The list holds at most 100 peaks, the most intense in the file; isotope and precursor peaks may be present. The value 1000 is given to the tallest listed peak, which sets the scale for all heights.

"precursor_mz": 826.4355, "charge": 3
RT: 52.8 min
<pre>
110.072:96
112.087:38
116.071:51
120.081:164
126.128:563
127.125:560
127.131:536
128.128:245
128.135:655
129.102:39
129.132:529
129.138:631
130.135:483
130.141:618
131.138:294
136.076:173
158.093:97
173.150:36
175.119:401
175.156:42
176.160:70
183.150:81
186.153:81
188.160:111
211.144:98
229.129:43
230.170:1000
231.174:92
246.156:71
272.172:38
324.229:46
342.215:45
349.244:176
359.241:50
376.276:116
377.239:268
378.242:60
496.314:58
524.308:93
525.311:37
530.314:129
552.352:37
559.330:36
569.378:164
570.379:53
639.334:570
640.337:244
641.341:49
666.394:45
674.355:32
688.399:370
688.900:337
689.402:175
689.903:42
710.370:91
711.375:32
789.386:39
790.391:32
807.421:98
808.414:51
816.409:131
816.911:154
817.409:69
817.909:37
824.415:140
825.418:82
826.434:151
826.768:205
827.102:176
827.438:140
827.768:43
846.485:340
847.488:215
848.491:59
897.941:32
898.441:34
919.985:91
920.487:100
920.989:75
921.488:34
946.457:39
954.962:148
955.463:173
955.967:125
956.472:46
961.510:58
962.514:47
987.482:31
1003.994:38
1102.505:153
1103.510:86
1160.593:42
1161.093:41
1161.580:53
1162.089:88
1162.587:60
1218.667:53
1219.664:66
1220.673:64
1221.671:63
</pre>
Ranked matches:
- (+229.16)-FFDANYDGK(+229.16)DYNPLLAR (confident, 99%)
Modifications: a TMT 6/10/11-plex tag on the N-terminus and a TMT 6/10/11-plex tag on K9
Formula: C109[13C]8H171N25[15N]2O32
Theoretical neutral mass: 2476.2793 Da
Cleavages seen: 14 of 16
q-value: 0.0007
Source protein: Microtubule-associated protein RP/EB family member 3 (Mapre3, Q6PER3)
Order taken from the database: G8-K9, P13-L14
Matched peaks: 112.087 R-NH3 immonium; 120.081 F immonium; 126.128 reporter ion; 127.125 reporter ion; 127.131 reporter ion; 128.128 reporter ion; 128.135 reporter ion; 129.132 reporter ion; 129.138 reporter ion; 130.135 reporter ion; 130.141 reporter ion; 131.138 reporter ion; 136.076 Y immonium; 158.093 y1-NH3; 175.119 y1; 183.150 internal PL-CO; 211.144 internal PL; 229.129 y2-NH3; 230.170 tag ion; 231.174 tag ion iso1; 246.156 y2; 324.229 internal PLL; 342.215 y6++; 349.244 a1; 359.241 y3; 377.239 b1; 378.242 b1 iso1; 496.314 a2; 524.308 b2; 525.311 b2 iso1; 530.314 internal DGK(+229.16); 552.352 y5-NH3; 569.378 y5; 570.379 y5 iso1; 639.334 b3; 640.337 b3 iso1; 641.341 b3 iso2; 666.394 y6-NH3; 688.399 y10++; 688.900 y10++ iso1; 689.402 y10++ iso2; 689.903 y10++ iso3; 710.370 b4; 711.375 b4 iso1; 816.409 b10++; 816.911 b10++ iso1; 817.409 b10++ iso2; 817.909 b10++ iso3; 824.415 b5; 825.418 b5 iso1; 826.434 prec+++; 826.768 prec+++ iso1; 827.102 prec+++ iso2; 827.438 prec+++ iso3; 846.485 y7; 847.488 y7 iso1; 848.491 y7 iso2; 897.941 b11++; 898.441 b11++ iso1; 919.985 y14++; 920.487 y14++ iso1; 920.989 y14++ iso2; 921.488 y14++ iso3; 946.457 b12-NH3++; 954.962 b12++; 955.463 b12++ iso1; 955.967 b12++ iso2; 956.472 b12++ iso3; 961.510 y8; 962.514 y8 iso1; 987.482 b6; 1102.505 b7; 1103.510 b7 iso1

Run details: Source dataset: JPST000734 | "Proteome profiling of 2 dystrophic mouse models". The material is from Mus musculus. Sample conditions: strain: C57BL/6 background; material: tibialis anterior muscle; health: mixed: healthy and Duchenne muscular dystrophy models; multiplexed genotypes: wild type, mdx, mdx52 (3 mice each); fraction: IEF fraction 39. The sample was digested using trypsin. Instrument: Q Exactive (fragmentation by HCD).